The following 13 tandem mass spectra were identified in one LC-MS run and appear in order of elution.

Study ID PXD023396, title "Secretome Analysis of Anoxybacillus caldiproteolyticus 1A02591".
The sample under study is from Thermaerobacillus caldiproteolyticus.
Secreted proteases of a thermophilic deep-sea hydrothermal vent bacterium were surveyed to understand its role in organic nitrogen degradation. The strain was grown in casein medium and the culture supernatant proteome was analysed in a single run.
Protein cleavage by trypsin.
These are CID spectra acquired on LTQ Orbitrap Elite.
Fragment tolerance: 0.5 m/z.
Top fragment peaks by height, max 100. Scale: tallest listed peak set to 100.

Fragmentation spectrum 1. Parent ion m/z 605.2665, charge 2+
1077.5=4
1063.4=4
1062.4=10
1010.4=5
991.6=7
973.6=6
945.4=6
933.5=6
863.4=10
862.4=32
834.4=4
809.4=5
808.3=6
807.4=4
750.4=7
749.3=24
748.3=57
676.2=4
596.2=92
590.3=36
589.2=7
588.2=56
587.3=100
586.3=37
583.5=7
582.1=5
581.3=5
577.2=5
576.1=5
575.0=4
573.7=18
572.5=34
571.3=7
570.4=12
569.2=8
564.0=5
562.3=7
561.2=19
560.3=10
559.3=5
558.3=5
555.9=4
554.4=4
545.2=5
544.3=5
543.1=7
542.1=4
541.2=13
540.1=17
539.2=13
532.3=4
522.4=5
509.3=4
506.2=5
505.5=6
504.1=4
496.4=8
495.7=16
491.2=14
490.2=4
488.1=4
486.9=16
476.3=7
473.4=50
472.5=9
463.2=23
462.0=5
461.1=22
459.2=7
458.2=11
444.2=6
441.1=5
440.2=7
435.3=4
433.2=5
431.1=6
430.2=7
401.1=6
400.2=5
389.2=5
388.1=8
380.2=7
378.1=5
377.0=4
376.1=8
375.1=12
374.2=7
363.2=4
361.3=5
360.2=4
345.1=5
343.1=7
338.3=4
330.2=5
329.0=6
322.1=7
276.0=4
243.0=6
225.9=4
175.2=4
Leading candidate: MSQNPEM[Oxidation]VEK with an M+1 precursor
Posterior probability: 0.90
Formula: C48H81N13O19S2
Calculated monoisotopic mass: 1207.5213 Da
Order taken from the database: none
Assignments:
- y4, 522.4
- y6, 748.3
- y7, 862.4
- y8(2+), 495.7
- y9, 1077.5
- y9(2+), 539.2
- b4, 461.1
- b5, 558.3
- b7, 834.4
- b8, 933.5
- b9, 1062.4
- y8-18(2+), 486.9
- b3-18, 329.0
- b5-18, 540.1
- a4, 433.2
- y3 or y6(2+), 375.1
- parent-18(2+), 596.2
- b4 13C, 462.0
- y6 13C, 749.3
- y7 13C, 863.4
- b9 13C, 1063.4

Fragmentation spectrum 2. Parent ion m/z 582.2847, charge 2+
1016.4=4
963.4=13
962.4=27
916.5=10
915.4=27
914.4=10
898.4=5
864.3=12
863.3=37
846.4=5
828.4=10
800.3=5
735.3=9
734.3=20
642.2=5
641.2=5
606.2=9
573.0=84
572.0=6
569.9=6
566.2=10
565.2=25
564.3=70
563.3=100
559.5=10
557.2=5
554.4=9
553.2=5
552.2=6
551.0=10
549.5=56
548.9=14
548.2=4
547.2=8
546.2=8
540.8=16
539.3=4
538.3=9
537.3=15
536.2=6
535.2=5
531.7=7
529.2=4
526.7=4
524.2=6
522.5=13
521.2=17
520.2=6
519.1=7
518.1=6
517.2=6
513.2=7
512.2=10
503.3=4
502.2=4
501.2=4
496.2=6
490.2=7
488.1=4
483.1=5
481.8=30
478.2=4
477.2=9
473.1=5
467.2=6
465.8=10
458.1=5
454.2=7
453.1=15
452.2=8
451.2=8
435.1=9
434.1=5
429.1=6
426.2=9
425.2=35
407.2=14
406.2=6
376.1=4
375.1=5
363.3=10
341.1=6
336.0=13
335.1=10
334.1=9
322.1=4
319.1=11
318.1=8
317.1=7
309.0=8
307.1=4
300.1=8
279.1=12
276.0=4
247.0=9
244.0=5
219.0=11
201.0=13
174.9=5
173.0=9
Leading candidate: SLVEQENSEK with an M+1 precursor
Posterior probability: 0.99
Formula: C47H79N13O21
Calculated monoisotopic mass: 1161.5513 Da
Order taken from the database: S1-L2
Assignments:
- y2, 276.0
- y3, 363.3
- y4, 477.2
- y5, 606.2
- y6, 734.3
- y7, 863.3
- y8, 962.4
- y8(2+), 481.8
- b2, 201.0
- b3, 300.1
- b4, 429.1
- b5, 557.2
- b7, 800.3
- b9, 1016.4
- y7-17, 846.4
- a2, 173.0
- parent-18(2+), 573.0
- y6 13C, 735.3
- y7 13C, 864.3
- y8 13C, 963.4

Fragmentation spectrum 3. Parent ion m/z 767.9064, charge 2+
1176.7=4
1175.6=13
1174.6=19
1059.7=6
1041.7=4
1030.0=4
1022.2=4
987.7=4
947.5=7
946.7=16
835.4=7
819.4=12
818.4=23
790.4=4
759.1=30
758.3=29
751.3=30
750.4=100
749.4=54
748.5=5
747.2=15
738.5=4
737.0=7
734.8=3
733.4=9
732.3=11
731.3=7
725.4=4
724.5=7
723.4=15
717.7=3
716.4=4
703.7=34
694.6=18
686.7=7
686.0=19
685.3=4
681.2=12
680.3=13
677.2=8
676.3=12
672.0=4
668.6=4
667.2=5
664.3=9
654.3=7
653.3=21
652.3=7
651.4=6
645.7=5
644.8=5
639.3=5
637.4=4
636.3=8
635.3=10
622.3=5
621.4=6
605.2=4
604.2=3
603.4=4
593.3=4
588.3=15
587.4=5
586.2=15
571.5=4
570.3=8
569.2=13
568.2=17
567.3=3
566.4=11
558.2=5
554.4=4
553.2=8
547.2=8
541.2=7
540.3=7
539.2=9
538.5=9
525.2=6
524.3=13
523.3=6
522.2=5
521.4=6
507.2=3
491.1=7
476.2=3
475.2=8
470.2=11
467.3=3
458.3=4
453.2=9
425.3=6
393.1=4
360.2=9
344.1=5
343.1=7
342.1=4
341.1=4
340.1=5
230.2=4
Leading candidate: RFNEEAAKLDNVK with an M+1 precursor
Posterior probability: 0.99
Formula: C66H108N20O22
Calculated monoisotopic mass: 1532.7947 Da
Order taken from the database: R1-E4, N11-K13
Assignments:
- y3, 360.2
- y4, 475.2
- y5, 588.3
- y6, 716.4
- b4, 547.2
- b5, 676.3
- b6, 747.2
- b7, 818.4
- b10, 1174.6
- y12-18(2+), 680.3
- a7, 790.4
- parent-18(2+), 758.3
- y4 13C, 476.2
- b7 13C, 819.4
- b10 13C, 1175.6

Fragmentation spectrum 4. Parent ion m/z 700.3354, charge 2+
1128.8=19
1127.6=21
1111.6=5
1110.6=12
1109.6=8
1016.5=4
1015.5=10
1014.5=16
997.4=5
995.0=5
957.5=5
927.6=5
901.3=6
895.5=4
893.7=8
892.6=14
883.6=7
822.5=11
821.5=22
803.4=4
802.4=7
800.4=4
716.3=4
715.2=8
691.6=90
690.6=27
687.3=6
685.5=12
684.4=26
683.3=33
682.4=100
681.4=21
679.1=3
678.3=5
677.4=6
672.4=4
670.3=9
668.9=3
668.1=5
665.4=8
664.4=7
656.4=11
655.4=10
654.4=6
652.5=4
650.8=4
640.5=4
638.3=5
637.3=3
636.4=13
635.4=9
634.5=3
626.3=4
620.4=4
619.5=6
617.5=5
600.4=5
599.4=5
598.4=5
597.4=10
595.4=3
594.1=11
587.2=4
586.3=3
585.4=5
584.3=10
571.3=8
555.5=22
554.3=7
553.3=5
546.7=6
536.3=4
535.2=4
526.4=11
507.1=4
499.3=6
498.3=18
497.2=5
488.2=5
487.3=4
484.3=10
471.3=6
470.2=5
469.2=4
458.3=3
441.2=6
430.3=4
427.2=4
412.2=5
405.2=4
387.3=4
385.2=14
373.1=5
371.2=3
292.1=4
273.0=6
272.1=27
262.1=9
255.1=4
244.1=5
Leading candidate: C[Carbamidomethyl]EGC[Carbamidomethyl]AHSVLIPR with an M+1 precursor
Posterior probability: 0.99
Formula: C57H95N19O18S2
Calculated monoisotopic mass: 1397.6544 Da
Order taken from the database: C1-E2, G3-C4, P11-R12
Assignments:
- y3, 385.2
- y4, 498.3
- y5, 597.4
- y6, 684.4
- y7, 821.5
- y8, 892.6
- y10, 1109.6
- y10(2+), 555.5
- b4, 507.1
- b6, 715.2
- b7, 802.4
- b8, 901.3
- b9, 1014.5
- b10, 1127.6
- a2, 262.1
- b2-18 or y2, 272.1
- y4 13C, 499.3
- y6 13C, 685.5
- b6 13C, 716.3
- b7 13C, 803.4
- y7 13C, 822.5
- y8 13C, 893.7
- b9 13C, 1015.5

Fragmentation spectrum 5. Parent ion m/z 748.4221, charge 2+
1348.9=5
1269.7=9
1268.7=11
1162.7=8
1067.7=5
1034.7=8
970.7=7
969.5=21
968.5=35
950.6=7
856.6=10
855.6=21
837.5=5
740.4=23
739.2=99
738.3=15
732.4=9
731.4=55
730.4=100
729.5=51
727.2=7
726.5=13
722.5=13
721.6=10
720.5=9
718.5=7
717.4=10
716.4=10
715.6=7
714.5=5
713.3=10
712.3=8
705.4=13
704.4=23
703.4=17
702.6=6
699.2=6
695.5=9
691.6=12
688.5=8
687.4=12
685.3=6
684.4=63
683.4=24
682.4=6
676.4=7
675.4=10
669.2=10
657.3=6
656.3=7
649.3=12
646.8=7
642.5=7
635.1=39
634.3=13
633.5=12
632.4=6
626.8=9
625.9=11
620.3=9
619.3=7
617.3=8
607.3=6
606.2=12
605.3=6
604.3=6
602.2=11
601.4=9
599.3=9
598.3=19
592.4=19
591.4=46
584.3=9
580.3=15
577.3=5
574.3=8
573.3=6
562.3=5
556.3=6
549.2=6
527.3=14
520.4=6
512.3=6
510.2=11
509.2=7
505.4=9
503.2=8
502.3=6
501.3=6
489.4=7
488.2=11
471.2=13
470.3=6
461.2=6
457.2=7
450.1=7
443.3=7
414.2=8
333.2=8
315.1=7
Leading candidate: LISNVIDAAHKEGK with an M+1 precursor
Posterior probability: 0.99
Formula: C65H111N19O21
Calculated monoisotopic mass: 1493.8202 Da
Order taken from the database: I6-D7, E12-G13
Assignments:
- y3, 333.2
- y4, 461.2
- y5, 598.3
- y7, 740.4
- y9, 968.5
- y10, 1067.7
- y11(2+), 591.4
- y12, 1268.7
- y12(2+), 635.1
- y13(2+), 691.6
- b5, 527.3
- b11, 1162.7
- b13, 1348.9
- y3-18, 315.1
- y4-18, 443.3
- y8-18, 837.5
- y9-18, 950.6
- b5-17, 510.2
- parent-18(2+), 739.2
- y5 13C, 599.3
- y9 13C, 969.5
- y12 13C, 1269.7

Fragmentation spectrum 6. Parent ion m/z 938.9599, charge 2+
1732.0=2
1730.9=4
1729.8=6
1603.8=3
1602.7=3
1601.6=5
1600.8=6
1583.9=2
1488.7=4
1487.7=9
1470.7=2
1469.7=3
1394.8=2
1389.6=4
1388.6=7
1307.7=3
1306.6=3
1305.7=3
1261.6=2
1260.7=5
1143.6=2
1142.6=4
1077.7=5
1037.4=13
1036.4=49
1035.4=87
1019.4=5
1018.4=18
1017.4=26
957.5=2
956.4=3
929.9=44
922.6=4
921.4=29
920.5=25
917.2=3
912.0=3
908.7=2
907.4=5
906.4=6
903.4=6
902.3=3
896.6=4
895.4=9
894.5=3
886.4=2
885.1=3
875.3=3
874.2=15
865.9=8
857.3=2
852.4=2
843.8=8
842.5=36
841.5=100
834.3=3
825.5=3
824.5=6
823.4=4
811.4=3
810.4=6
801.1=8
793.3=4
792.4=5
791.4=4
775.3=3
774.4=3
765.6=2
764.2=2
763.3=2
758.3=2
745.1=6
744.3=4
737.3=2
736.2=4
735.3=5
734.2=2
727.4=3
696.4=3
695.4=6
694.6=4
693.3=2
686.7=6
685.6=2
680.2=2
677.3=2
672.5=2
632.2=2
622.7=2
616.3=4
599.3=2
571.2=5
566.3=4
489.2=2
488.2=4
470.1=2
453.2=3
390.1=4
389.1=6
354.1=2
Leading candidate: ERVGEYGEDPQQVLEK with an M+1 precursor
Posterior probability: 0.99
Formula: C80H126N22O30
Calculated monoisotopic mass: 1874.9010 Da
Order taken from the database: R2-E5, P10-Q11, E15-K16
Assignments:
- y3, 389.1
- y4, 488.2
- y5, 616.3
- y7, 841.5
- y8, 956.4
- y10, 1142.6
- y11, 1305.7
- y15(2+), 874.2
- b5, 571.2
- b7, 791.4
- b8, 920.5
- b9, 1035.4
- b12, 1388.6
- b13, 1487.7
- b14, 1600.8
- y5-17, 599.3
- y6-17, 727.4
- y7-18, 823.4
- y7-17, 824.5
- b7-17, 774.4
- b8-18, 902.3
- b8-17, 903.4
- b9-18, 1017.4
- b13-18, 1469.7
- a7, 763.3
- parent-18(2+), 929.9
- y7-17 13C, 825.5
- y7 13C, 842.5
- y8 13C, 957.5
- b9 13C, 1036.4
- y10 13C, 1143.6
- y11 13C, 1306.6
- b12 13C, 1389.6
- b13 13C, 1488.7
- b14 13C, 1601.6

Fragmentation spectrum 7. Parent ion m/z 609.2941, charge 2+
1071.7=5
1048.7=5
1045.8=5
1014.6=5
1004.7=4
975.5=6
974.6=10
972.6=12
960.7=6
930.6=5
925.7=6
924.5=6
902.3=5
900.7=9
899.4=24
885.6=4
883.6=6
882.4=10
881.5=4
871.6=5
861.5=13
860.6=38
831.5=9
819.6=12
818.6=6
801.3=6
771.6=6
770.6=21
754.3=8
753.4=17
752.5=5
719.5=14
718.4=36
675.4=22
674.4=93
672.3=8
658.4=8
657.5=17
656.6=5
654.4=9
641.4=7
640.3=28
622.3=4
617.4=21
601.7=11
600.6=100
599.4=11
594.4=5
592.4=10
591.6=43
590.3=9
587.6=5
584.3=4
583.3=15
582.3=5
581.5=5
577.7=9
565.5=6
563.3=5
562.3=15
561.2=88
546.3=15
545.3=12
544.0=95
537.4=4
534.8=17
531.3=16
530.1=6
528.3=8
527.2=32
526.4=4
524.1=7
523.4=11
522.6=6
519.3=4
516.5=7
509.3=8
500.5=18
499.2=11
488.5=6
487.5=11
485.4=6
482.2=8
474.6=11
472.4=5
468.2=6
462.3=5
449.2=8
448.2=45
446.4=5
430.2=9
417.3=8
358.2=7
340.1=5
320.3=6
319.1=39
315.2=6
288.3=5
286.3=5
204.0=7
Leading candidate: GDANWIIEN[Deamidated]GK
Posterior probability: 0.99
Formula: C53H80N14O19
Calculated monoisotopic mass: 1216.5724 Da
Precursor error: +1.0 ppm
Order taken from the database: G1-D2, G10-K11
Assignments:
- y2, 204.0
- y3, 319.1
- y4, 448.2
- y5, 561.2
- y6, 674.4
- y7, 860.6
- y8, 974.6
- y9(2+), 523.4
- b4, 358.2
- b5, 544.0
- b8, 899.4
- b9, 1014.6
- y4-18, 430.2
- b4-18, 340.1
- b5-17, 527.2
- b6-17, 640.3
- b7-18, 752.5
- b7-17, 753.4
- b8-18, 881.5
- b8-17, 882.4
- b6 or y6-17, 657.5
- parent-18(2+), 600.6
- y4 13C, 449.2
- b5-17 13C, 528.3
- y5 13C, 562.3
- b6-17 13C, 641.4
- y6 13C, 675.4
- b7-17 13C, 754.3
- y7 13C, 861.5
- b8-17 13C, 883.6
- y8 13C, 975.5

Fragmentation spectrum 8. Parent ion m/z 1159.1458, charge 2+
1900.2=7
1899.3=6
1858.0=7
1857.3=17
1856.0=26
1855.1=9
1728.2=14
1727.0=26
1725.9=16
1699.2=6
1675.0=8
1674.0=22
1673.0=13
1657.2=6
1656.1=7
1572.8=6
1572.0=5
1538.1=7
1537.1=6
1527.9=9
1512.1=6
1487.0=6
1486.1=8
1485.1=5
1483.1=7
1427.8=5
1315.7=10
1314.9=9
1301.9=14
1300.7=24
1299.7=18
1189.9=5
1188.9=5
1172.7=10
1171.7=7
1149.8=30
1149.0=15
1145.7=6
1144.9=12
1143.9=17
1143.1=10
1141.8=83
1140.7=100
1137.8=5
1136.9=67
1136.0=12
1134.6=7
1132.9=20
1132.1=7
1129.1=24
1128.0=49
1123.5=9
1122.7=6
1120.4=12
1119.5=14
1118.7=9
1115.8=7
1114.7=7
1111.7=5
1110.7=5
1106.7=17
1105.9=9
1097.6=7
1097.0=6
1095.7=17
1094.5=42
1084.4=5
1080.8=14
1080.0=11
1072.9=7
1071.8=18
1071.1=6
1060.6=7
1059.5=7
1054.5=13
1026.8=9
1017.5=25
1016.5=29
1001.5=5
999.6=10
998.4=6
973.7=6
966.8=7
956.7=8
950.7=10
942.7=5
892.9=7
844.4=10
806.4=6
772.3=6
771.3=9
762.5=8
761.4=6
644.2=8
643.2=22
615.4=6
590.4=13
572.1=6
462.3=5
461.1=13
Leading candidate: IRFPETSGIGIKPISEEGTKR with an M+2 precursor
Posterior probability: 0.98
Formula: C102H171N29O32
Calculated monoisotopic mass: 2314.2645 Da
Order taken from the database: I1-E5, S7-G8, G10-I11, P13-I14, S15-E16, T19-R21
Assignments:
- y4, 461.1
- y5, 590.4
- y7, 806.4
- y9, 1016.5
- y12, 1314.9
- y13, 1427.8
- y15, 1572.0
- y16, 1673.0
- b5, 643.2
- b9, 1001.5
- b11, 1171.7
- b12, 1299.7
- b16, 1725.9
- b17, 1855.1
- b18(2+), 956.7
- y9-18, 998.4
- y9-17, 999.6
- a5, 615.4
- a9, 973.7
- parent-18(2+), 1149.0
- y4 13C, 462.3
- b5 13C, 644.2
- y15 13C, 1572.8

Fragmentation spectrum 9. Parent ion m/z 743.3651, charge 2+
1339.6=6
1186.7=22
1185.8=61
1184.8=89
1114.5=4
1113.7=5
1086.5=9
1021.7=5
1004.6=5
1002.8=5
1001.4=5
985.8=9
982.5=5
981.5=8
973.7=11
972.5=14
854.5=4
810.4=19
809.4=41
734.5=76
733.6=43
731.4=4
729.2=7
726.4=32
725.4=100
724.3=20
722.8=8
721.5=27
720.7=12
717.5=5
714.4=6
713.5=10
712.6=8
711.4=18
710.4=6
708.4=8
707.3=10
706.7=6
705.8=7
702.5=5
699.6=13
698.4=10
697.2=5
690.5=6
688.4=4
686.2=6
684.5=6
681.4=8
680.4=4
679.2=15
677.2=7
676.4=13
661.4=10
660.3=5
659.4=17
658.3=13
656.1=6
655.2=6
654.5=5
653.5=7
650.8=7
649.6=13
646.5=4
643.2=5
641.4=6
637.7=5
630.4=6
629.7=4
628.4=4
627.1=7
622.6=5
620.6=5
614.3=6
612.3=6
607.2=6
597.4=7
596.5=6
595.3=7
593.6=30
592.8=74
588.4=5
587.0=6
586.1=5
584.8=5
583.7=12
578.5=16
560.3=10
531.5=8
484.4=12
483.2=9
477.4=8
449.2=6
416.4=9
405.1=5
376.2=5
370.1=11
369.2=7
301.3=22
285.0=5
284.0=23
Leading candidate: WNPDYPIDSLHK with an M+1 precursor
Posterior probability: 0.99
Formula: C69H97N17O20
Calculated monoisotopic mass: 1483.7096 Da
Order taken from the database: W1-N2, P3-D4, P6-D8, S9-K12
Assignments:
- y4, 484.4
- y7, 809.4
- y8, 972.5
- y10, 1184.8
- y10(2+), 592.8
- b2, 301.3
- b5, 676.4
- b5-18, 658.3
- b5-17, 659.4
- parent-18(2+), 733.6
- b5-17 13C, 660.3
- b5 13C, 677.2
- y7 13C, 810.4
- y8 13C, 973.7
- y10 13C, 1185.8

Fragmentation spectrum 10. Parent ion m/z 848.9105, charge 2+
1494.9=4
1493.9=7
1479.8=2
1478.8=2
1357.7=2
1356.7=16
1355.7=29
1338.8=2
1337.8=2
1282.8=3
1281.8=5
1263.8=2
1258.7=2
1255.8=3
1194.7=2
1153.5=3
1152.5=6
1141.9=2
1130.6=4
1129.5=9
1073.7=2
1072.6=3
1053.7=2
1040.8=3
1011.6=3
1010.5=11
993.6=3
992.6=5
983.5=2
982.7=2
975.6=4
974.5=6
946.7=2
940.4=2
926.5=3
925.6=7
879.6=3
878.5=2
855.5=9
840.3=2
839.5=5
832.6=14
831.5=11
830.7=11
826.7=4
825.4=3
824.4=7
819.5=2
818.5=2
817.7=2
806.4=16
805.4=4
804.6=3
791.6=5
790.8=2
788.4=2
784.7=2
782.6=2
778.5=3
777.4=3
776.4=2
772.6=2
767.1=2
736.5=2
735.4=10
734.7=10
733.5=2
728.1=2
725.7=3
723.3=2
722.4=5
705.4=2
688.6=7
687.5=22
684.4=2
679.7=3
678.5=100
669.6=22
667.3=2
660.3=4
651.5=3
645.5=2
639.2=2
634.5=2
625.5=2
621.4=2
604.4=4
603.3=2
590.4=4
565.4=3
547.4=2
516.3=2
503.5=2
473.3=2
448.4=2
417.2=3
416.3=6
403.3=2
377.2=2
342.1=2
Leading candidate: DLLPEGFTHPSSPN[Deamidated]GK
Posterior probability: 0.95
Formula: C75H113N19O26
Calculated monoisotopic mass: 1695.8104 Da
Precursor error: -2.3 ppm
Order taken from the database: P13-N14, G15-K16
Assignments:
- y4, 416.3
- y6, 590.4
- y7, 687.5
- y8, 824.4
- y9, 925.6
- y10, 1072.6
- y11, 1129.5
- y12, 1258.7
- y13, 1355.7
- y13(2+), 678.5
- y14(2+), 734.7
- y15(2+), 791.6
- b6, 625.5
- b9, 1010.5
- b12, 1281.8
- b14, 1493.9
- y8-18, 806.4
- b8-18, 855.5
- b9-18, 992.6
- y13-18(2+) or y7-18, 669.6
- y7 13C, 688.6
- y8 13C, 825.4
- y9 13C, 926.5
- b9-18 13C, 993.6
- b9 13C, 1011.6
- y10 13C, 1073.7
- y11 13C, 1130.6
- b12 13C, 1282.8
- y13 13C, 1356.7
- b14 13C, 1494.9

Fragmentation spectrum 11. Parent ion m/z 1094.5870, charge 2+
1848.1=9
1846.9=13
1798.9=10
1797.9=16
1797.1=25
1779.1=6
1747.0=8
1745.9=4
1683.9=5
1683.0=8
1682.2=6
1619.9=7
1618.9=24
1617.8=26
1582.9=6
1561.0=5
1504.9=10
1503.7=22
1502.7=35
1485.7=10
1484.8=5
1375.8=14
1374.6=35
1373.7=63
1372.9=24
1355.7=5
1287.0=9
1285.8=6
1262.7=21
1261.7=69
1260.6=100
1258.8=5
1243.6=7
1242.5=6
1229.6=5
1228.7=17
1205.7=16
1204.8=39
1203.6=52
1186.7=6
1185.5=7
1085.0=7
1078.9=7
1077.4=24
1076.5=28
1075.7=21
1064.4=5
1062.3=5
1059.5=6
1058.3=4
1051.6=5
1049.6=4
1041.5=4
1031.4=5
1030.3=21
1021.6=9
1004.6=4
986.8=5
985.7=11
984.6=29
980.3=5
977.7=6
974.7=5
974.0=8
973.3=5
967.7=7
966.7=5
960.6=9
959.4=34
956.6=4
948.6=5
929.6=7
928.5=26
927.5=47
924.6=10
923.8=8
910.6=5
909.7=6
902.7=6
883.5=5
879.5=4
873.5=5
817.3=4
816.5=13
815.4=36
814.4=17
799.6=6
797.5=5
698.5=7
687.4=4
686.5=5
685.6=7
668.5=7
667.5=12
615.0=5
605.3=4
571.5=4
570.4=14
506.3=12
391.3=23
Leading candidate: KLVTKDELGPFGSPIVDSER with an M+1 precursor
Posterior probability: 0.99
Formula: C97H159N25O32
Calculated monoisotopic mass: 2186.1583 Da
Order taken from the database: L2-V3, P10-F11, P14-I15, S18-R20
Assignments:
- y3, 391.3
- y4, 506.3
- y5, 605.3
- y7, 815.4
- y9, 959.4
- y11, 1203.6
- y12, 1260.6
- y13, 1373.7
- y14, 1502.7
- y15, 1617.8
- y16, 1745.9
- y16(2+), 873.5
- y17, 1846.9
- y19(2+), 1030.3
- b5, 570.4
- b7, 814.4
- b8, 927.5
- b9, 984.6
- b11, 1228.7
- b12, 1285.8
- b13, 1372.9
- b15, 1582.9
- b17, 1797.1
- y11-18, 1185.5
- y12-18, 1242.5
- y12-17, 1243.6
- y14-18, 1484.8
- y14-17, 1485.7
- b6-18, 667.5
- b9-18, 966.7
- b9-17, 967.7
- a9, 956.6
- b5 13C, 571.5
- y7 13C, 816.5
- b8 13C, 928.5
- y9 13C, 960.6
- b9 13C, 985.7
- y11-18 13C, 1186.7
- y11 13C, 1204.8
- b11 13C, 1229.6
- y12 13C, 1261.7
- y13 13C, 1374.6
- y14 13C, 1503.7
- y15 13C, 1618.9
- b17 13C, 1797.9
- y17 13C, 1848.1

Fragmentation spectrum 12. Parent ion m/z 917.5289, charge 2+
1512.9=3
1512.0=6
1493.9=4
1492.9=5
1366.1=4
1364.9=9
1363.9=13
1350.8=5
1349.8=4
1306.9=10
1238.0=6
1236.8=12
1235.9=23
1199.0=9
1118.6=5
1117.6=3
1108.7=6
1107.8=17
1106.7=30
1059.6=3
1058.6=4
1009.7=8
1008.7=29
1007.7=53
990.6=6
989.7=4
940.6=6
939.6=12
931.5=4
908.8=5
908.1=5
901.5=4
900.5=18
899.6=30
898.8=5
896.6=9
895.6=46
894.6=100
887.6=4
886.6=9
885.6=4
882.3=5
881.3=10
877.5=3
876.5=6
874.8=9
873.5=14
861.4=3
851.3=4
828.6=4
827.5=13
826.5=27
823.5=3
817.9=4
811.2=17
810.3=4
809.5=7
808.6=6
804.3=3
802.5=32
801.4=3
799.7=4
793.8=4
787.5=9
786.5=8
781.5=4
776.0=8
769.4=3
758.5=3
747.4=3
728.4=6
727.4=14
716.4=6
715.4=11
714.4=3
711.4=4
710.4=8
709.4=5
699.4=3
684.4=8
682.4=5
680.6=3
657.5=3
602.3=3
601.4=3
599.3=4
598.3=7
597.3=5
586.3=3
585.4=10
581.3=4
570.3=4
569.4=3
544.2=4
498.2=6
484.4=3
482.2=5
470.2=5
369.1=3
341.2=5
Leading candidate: LVQEGAEVLPIVTHTVK with an M+1 precursor
Posterior probability: 0.99
Formula: C83H141N21O25
Calculated monoisotopic mass: 1832.0407 Da
Order taken from the database: L1-V2, P10-I11, H14-K17
Assignments:
- y4, 484.4
- y5, 585.4
- y6, 684.4
- y8, 894.6
- y9, 1007.7
- y10, 1106.7
- y11, 1235.9
- y12, 1306.9
- y13, 1363.9
- y13(2+), 682.4
- y14, 1492.9
- y15(2+), 811.2
- b4, 470.2
- b6, 598.3
- b7, 727.4
- b8, 826.5
- b9, 939.6
- b13, 1349.8
- y9-18, 989.7
- y9-17, 990.6
- b6-17, 581.3
- b7-18, 709.4
- b7-17, 710.4
- b8-18, 808.6
- b8-17, 809.5
- a7, 699.4
- y5 13C, 586.3
- b7-17 13C, 711.4
- b7 13C, 728.4
- b8 13C, 827.5
- y8 13C, 895.6
- b9 13C, 940.6
- y9 13C, 1008.7
- y10 13C, 1107.8
- y11 13C, 1236.8
- y13 13C, 1364.9
- y14 13C, 1493.9

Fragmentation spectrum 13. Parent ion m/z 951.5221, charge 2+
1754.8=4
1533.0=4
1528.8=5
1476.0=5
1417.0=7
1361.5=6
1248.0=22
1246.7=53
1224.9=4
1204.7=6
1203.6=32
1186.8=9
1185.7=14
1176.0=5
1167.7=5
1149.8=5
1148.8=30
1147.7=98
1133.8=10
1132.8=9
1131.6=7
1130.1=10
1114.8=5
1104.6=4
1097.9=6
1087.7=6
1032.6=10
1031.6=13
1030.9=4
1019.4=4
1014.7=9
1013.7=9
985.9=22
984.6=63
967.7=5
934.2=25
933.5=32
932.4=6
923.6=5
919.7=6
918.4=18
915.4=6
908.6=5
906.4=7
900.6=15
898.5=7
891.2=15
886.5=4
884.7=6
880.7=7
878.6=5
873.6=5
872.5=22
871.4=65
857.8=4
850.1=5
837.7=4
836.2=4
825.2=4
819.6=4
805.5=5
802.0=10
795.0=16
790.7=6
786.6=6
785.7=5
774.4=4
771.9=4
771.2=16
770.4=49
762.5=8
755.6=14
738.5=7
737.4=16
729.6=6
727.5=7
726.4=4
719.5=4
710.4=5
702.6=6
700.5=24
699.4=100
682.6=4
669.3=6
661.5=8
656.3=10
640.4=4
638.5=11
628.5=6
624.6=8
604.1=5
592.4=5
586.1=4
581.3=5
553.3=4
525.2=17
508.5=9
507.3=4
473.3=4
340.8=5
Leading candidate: ALEGN[Deamidated]GLVYLTAPNLLSR
Posterior probability: 0.85
Formula: C85H140N22O27
Calculated monoisotopic mass: 1901.0258 Da
Precursor error: +2.0 ppm
Order taken from the database: A1-E3, G4-L7, P13-R18
Assignments:
- y6, 699.4
- y7, 770.4
- y8, 871.4
- y9, 984.6
- y10, 1147.7
- y11, 1246.7
- y15(2+), 795.0
- b7, 656.3
- b8, 755.6
- b9, 918.4
- b10, 1031.6
- b12, 1203.6
- b6-18, 525.2
- b8-18, 737.4
- b12-18, 1185.7
- a11, 1104.6
- y6 13C, 700.5
- b8-18 13C, 738.5
- y7 13C, 771.2
- y8 13C, 872.5
- b10 13C, 1032.6
- y10 13C, 1148.8
- b12-18 13C, 1186.8
- b12 13C, 1204.7